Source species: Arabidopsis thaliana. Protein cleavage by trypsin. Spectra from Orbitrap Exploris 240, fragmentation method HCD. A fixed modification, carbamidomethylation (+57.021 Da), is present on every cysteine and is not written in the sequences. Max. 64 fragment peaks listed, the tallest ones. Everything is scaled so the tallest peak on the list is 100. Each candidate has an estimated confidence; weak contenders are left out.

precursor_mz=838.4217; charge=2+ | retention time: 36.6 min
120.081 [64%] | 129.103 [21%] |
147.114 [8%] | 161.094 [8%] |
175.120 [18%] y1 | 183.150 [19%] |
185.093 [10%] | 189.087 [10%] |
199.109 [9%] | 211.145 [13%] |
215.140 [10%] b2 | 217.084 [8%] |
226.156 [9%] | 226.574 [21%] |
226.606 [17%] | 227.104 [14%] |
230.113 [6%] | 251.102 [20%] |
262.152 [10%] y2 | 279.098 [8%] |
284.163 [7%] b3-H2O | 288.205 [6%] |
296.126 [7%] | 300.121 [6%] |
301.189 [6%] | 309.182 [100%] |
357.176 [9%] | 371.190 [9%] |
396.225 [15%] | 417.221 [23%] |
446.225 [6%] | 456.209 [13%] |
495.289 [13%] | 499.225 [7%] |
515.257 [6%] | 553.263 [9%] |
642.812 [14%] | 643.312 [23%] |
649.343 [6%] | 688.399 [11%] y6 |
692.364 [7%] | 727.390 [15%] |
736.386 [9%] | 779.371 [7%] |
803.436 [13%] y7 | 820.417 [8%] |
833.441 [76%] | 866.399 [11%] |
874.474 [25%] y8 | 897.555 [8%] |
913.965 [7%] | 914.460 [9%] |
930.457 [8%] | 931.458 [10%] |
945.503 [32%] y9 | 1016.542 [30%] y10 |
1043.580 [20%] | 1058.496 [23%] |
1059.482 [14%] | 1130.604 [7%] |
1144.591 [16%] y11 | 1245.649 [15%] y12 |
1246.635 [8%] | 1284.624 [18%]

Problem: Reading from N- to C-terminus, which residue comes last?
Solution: Arginine (R)

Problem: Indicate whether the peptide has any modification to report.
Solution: Modifications to report: none.

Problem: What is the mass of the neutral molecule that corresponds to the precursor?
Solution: 1674.829 Da, calculated as (m/z − 1.00728) × 2.

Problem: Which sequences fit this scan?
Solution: LTSETQAAADAELISR
Estimated confidence: 0.90

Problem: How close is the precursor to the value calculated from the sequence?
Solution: The m/z calculates to 838.4285, so the error is -8.1 ppm.

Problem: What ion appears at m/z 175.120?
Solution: The signal at m/z 175.120 corresponds to y1, namely the last residue (R), charge 1+.